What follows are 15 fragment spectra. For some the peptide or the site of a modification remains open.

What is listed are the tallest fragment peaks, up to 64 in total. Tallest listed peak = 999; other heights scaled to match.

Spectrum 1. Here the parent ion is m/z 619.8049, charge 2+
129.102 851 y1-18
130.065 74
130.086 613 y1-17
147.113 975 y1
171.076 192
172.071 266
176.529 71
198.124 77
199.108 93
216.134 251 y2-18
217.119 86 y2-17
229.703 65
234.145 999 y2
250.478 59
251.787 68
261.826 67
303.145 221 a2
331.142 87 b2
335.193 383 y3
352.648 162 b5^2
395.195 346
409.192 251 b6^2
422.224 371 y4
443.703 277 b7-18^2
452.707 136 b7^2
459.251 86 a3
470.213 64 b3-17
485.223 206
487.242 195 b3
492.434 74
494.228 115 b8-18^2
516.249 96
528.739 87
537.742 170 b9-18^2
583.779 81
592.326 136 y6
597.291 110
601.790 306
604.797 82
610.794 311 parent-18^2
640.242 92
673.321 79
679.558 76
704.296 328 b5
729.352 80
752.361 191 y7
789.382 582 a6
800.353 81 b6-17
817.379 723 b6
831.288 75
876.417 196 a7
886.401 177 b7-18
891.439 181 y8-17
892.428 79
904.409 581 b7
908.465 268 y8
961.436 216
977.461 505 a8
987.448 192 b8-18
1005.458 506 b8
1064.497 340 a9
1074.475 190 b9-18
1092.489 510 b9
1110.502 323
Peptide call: (+57.02)-SWRC(+57.02)GISTSK (confidence 40%); else anything else (confidence 60%)

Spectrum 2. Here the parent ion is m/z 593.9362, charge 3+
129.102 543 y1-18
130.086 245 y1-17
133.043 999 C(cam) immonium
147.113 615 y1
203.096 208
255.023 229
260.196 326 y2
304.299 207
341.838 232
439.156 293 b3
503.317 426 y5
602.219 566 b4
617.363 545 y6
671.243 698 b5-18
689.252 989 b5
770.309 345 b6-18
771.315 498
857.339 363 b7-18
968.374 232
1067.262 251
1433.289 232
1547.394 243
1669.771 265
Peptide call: (+57.02)-DEHYSVSC(+57.02)QNGSVLK (confidence 65%); else DEH(+57.02)YSVSC(+57.02)QNGSVLK (confidence 5%); else anything else (confidence 30%)
Localization is not certain.

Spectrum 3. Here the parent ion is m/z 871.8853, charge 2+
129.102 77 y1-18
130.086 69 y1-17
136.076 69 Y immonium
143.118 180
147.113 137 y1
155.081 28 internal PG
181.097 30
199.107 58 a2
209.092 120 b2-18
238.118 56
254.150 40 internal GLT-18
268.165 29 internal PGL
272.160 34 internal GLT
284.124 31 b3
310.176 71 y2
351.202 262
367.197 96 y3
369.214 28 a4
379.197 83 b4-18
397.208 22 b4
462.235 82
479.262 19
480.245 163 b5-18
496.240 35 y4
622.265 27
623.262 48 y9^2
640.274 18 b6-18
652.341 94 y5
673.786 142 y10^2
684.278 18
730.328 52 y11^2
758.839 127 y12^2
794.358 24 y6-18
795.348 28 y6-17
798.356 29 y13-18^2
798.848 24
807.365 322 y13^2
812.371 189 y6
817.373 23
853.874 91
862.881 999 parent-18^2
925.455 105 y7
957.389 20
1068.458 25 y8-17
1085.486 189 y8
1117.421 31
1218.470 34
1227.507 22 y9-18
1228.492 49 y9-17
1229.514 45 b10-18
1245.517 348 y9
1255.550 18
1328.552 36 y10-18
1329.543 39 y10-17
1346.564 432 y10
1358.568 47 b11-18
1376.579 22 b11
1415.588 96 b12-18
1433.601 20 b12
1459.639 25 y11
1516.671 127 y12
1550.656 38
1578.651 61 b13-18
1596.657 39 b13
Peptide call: EPGLTC(+57.02)C(+57.02)IC(+57.02)REGYK (confidence 99%)
PTMs: carbamidomethylation on C6, carbamidomethylation on C7 and carbamidomethylation on C9
Stretches of unproven order: none

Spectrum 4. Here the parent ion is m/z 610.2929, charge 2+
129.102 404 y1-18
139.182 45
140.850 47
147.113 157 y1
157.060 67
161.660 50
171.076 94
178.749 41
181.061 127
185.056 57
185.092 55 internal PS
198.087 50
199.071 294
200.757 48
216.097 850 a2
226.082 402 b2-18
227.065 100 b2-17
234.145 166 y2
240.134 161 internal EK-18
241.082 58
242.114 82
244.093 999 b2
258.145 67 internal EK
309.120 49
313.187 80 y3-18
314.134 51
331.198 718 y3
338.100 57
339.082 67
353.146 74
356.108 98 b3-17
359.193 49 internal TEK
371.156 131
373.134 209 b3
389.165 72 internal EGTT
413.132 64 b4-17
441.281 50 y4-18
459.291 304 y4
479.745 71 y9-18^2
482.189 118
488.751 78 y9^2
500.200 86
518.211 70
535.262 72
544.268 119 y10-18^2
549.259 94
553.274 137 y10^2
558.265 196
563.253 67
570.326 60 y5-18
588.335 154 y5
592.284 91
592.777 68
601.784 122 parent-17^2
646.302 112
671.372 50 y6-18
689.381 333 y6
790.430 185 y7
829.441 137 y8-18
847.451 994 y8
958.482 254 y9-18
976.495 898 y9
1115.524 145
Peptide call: NEEGTTEKPSK (confidence 99%)
PTMs: none
Stretches of unproven order: none

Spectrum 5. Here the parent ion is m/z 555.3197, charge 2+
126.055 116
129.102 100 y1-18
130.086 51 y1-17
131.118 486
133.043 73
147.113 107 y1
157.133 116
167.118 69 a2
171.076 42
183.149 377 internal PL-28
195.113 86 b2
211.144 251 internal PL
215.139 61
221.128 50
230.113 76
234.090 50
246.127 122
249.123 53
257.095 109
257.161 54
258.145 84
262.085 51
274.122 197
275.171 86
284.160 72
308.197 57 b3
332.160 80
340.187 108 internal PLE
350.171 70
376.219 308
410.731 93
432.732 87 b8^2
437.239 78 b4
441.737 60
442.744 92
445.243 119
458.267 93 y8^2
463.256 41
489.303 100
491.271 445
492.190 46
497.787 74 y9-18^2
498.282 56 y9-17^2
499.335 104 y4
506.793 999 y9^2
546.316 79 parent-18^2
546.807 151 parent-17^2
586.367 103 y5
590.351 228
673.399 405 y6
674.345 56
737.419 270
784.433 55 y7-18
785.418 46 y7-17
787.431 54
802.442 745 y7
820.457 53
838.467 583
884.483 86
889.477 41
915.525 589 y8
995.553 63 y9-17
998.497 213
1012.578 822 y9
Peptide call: PPLESSPRVK (confidence 99%)
PTMs: none
Stretches of unproven order: P7-R8

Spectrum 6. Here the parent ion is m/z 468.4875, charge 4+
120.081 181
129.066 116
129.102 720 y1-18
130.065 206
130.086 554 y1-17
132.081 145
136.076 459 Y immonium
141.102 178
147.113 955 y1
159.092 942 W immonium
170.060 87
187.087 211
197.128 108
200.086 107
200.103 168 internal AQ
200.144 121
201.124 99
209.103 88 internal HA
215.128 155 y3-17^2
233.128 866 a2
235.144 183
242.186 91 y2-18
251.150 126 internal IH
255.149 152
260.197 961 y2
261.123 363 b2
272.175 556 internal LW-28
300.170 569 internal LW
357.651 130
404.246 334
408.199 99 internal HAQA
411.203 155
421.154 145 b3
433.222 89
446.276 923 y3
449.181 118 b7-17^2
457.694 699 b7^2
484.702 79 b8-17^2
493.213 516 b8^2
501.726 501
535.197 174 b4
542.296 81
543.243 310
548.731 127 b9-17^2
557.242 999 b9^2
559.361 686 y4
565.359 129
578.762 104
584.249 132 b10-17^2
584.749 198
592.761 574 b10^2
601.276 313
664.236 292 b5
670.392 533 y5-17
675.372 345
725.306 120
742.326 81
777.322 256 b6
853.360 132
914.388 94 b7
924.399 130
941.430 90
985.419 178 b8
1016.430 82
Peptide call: PYC(+57.02)NEIHAQAQLWLK (confidence 99%)
PTMs: carbamidomethylation on C3
Stretches of unproven order: P1-Y2

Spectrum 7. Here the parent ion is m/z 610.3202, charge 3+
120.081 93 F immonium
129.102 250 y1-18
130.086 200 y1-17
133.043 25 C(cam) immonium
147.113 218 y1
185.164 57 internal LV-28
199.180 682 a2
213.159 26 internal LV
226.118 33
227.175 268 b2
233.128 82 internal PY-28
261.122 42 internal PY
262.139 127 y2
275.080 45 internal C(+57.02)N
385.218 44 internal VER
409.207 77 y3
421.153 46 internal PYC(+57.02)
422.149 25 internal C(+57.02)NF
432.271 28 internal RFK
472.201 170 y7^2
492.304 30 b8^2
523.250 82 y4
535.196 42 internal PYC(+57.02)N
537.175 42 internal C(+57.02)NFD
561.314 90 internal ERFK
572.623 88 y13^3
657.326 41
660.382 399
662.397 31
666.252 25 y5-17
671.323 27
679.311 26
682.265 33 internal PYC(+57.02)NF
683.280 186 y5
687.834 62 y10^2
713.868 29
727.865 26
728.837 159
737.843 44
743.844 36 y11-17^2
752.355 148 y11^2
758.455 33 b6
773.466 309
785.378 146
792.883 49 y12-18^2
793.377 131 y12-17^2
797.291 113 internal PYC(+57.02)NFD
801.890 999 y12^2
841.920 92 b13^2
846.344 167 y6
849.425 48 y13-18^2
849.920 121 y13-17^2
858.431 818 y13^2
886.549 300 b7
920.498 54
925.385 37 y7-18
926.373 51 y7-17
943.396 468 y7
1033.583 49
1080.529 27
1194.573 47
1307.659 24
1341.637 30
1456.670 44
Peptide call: ILVERFKPYC(+57.02)NFDK (confidence 99%)
PTMs: carbamidomethylation on C10
Stretches of unproven order: R5-F6

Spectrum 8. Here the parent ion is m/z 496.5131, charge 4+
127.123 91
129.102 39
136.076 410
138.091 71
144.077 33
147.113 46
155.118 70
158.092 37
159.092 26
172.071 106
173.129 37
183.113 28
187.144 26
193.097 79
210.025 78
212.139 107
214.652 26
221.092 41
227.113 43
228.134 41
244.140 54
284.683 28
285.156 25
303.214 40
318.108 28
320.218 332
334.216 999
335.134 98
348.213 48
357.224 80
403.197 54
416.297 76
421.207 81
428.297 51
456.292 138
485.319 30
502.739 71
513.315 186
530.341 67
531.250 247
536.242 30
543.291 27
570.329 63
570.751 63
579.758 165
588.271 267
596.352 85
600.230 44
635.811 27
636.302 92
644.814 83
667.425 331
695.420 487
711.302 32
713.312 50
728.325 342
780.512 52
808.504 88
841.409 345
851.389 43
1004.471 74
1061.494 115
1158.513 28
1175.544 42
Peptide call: unidentified

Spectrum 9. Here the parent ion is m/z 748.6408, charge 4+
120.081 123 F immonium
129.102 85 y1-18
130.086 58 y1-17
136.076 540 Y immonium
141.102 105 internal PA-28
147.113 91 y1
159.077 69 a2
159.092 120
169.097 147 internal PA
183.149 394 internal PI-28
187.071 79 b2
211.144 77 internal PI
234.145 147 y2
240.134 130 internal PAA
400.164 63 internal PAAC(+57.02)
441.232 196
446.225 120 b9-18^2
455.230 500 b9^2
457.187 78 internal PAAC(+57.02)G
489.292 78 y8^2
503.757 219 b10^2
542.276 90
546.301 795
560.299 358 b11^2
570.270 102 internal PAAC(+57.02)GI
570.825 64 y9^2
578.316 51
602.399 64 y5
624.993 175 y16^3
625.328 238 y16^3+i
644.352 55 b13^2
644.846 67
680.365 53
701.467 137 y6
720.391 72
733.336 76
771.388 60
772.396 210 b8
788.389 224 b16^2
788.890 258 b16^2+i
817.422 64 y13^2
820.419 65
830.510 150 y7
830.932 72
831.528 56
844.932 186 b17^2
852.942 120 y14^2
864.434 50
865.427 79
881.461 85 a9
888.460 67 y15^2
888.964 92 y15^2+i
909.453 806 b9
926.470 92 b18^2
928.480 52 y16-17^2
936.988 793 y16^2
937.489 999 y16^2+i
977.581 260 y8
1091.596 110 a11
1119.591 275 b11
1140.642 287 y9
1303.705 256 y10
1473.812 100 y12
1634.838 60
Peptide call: DAASVRATHPIPAAC(+57.02)GIYYFEVK(+27.99)IVSK (confidence 45%); else DAASVRATHPIPAAC(+57.02)GIYYFEVKIVS(+27.99)K (confidence 5%); else anything else (confidence 50%)
Localization is not certain.

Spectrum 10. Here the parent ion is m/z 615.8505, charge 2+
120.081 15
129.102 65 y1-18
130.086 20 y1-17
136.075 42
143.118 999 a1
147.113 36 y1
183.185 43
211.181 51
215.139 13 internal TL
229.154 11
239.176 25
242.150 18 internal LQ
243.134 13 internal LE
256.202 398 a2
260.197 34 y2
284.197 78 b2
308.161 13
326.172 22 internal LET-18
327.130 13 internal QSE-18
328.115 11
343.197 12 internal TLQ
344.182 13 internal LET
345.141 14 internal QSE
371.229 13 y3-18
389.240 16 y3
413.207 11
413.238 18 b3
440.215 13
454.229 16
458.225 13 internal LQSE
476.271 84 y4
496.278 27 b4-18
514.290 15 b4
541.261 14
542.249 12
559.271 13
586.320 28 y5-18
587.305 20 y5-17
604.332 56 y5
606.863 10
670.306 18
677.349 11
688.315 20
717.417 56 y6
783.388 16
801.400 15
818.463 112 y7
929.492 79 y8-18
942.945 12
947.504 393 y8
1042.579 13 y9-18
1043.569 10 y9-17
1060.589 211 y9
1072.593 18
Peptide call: (+57.02)-ILETLQSELK (confidence 85%); else anything else (confidence 15%)
PTMs: carbamidomethylation on the N-terminus
Stretches of unproven order: none

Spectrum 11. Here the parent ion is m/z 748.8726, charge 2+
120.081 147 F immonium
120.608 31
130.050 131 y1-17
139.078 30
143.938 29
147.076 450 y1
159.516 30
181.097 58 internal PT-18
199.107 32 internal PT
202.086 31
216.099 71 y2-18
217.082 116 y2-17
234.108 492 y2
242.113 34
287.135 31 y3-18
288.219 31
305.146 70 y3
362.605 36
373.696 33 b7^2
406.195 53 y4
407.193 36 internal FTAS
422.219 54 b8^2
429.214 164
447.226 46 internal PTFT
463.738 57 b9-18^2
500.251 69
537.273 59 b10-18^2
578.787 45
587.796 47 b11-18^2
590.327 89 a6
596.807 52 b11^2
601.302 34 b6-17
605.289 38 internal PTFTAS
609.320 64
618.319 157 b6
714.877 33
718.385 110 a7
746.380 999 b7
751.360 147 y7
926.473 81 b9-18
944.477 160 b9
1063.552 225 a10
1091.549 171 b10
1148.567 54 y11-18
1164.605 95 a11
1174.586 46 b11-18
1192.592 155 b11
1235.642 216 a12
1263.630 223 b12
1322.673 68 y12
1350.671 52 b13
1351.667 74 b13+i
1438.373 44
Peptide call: SSRTSVQPTFTASQ (confidence 99%)
PTMs: none
Stretches of unproven order: R3-V6

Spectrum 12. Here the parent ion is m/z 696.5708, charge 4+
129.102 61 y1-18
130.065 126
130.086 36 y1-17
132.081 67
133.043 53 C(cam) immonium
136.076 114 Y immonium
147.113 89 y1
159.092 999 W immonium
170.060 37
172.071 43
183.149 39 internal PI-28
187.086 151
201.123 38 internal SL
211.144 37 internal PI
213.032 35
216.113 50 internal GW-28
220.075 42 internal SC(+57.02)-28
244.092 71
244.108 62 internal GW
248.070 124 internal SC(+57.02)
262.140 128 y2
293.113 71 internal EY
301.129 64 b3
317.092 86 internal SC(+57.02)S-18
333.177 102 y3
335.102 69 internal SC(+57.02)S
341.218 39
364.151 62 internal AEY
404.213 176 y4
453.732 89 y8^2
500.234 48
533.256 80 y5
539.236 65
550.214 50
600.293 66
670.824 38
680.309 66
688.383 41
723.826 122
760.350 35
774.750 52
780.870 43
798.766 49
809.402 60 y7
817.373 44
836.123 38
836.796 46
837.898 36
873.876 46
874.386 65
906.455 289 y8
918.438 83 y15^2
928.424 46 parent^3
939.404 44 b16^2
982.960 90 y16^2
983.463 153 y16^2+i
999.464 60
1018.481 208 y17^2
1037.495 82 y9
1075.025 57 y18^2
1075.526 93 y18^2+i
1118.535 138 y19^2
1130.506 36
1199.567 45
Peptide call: GGWSC(+57.02)SLAEYIRHNDMPIYEAADK (confidence 99%)
PTMs: carbamidomethylation on C5
Stretches of unproven order: G1-W3, S4-C5, Y10-D15, I18-Y19

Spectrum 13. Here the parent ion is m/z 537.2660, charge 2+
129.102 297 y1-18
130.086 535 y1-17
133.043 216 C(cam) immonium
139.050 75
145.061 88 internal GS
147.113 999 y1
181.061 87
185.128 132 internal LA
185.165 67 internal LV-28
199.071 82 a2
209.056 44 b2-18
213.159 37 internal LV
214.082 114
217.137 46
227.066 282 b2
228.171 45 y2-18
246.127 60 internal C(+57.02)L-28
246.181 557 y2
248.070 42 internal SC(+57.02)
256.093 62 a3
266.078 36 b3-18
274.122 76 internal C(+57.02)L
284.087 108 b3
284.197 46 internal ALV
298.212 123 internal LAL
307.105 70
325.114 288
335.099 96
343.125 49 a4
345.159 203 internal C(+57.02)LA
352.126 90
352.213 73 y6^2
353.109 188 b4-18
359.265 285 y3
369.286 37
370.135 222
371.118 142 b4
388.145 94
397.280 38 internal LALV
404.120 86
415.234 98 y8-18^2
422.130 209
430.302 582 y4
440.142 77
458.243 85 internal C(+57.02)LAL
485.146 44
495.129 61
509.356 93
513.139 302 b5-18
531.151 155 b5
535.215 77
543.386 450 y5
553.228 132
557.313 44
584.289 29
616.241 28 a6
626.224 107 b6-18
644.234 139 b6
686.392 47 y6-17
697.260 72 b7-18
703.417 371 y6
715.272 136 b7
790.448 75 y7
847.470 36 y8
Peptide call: (-18.01)-EDGSC(+57.02)LALVK (confidence 75%); else anything else (confidence 25%)

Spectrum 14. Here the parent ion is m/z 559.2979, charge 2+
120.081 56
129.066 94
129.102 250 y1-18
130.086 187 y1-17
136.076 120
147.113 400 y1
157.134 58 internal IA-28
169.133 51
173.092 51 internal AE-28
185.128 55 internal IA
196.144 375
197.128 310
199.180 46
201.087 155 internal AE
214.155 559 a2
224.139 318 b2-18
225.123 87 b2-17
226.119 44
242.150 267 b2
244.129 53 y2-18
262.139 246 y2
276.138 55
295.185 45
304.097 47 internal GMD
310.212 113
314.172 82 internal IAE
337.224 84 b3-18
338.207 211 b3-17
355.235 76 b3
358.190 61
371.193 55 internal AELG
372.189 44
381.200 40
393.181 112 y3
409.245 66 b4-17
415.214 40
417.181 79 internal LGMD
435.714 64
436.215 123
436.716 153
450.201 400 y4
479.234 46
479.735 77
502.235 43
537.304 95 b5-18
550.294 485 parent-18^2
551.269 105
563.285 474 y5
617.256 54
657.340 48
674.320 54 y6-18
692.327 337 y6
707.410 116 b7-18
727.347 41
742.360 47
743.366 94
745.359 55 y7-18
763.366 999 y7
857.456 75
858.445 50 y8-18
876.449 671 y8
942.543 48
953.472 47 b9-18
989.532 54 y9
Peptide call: QLIAELGMDK (confidence 99%)
PTMs: none
Stretches of unproven order: none

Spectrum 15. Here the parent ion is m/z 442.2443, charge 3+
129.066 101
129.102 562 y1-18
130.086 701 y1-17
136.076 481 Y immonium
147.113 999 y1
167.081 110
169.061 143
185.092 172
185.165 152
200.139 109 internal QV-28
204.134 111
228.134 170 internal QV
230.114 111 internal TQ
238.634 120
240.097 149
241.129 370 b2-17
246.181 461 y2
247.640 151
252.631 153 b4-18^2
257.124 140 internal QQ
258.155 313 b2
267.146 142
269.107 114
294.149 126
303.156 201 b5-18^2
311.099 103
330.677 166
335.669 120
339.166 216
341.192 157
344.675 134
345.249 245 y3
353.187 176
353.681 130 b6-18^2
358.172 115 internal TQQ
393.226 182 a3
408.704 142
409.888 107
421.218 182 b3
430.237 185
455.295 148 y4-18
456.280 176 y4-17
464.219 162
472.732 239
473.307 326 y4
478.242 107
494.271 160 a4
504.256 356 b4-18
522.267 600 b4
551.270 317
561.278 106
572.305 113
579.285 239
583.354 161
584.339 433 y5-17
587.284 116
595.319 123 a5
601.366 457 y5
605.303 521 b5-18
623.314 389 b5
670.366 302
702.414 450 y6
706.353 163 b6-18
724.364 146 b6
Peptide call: TRYTTTQQVVK (confidence 99%)
PTMs: none
Stretches of unproven order: T1-R2

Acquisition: Digestion protease: trypsin. Measured on Orbitrap Exploris 480 (HCD).